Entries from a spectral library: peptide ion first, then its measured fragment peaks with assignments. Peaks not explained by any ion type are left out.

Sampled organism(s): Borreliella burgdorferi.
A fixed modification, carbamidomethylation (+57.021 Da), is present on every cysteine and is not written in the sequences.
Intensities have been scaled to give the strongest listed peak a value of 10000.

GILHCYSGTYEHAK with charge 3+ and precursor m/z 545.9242
110.071[7721] [imm(H)], 129.102[8824] [y1-H2O], 136.076[7353] [imm(Y)], 143.118[10000] [a2]
147.113[3179] [y1], 201.124[6207] [y2-NH3], 218.150[2907] [y2], 355.210[4345] [y3]
484.252[4206] [y4], 647.316[7366] [y5], 676.789[2883] [y11++], 748.361[3296] [y6]
805.384[5670] [y7], 874.410[4606] [y8-H2O], 1215.512[3763] [y10]
Chance of being right: 99%